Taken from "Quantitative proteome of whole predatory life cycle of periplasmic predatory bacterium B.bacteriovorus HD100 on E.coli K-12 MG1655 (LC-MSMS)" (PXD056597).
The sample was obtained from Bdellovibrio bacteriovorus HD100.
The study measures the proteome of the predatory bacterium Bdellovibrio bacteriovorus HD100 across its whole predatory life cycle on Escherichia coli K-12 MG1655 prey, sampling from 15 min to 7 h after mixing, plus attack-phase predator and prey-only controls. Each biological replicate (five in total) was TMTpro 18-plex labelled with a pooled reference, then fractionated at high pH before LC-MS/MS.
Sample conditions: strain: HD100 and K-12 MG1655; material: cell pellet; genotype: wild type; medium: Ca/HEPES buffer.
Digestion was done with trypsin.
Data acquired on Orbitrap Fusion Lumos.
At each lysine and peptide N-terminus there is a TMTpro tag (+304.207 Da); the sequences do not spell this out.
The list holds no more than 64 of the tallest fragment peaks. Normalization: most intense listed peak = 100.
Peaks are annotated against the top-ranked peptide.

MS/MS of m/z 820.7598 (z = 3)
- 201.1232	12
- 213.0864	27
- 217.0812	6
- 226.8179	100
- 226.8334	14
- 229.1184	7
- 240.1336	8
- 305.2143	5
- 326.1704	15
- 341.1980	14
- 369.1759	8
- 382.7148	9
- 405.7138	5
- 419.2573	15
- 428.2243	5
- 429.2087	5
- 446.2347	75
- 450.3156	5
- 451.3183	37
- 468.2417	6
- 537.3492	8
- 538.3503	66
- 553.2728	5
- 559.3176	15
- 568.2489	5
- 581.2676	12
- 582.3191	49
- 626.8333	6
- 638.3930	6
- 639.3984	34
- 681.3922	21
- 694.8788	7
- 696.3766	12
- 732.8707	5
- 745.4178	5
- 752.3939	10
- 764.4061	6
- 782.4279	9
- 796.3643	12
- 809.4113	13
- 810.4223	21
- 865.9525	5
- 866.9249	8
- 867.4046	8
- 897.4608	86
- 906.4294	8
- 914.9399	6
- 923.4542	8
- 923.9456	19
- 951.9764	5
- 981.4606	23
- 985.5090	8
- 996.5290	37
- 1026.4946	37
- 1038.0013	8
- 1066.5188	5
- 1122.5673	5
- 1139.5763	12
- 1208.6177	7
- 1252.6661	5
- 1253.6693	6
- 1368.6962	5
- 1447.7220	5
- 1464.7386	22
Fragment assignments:
int VT: 201.1232
int PD: 213.0864
int TD: 217.0812
int DL: 229.1184
whole tag: 305.2143
int PDL: 326.1704
y7(2+): 405.7138
b1: 419.2573
y4-H2O: 428.2243
y4-NH3: 429.2087
y4: 446.2347
y5: 559.3176
b2: 582.3191
y11(2+): 626.8333
b3: 681.3922
y6: 696.3766
y13(2+): 732.8707
b4: 782.4279
y7: 810.4223
b5: 897.4608
b6: 996.5290
y9: 1026.4946
y10: 1139.5763
b8: 1208.6177
y11: 1252.6661
y11+i: 1253.6693
y13-NH3: 1447.7220
y13: 1464.7386
ID: NYVTDVPDLITDNHIPSSR (very strong)
PTMs: only the fixed ones
Molecular formula: C101[13C]7H171N27[15N]2O36
Cleavages seen: 13 of 18
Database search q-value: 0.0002
From protein: Serine aminopeptidase S33 domain-containing protein (Bd0878, Q6MPH6)
Residues: 317-335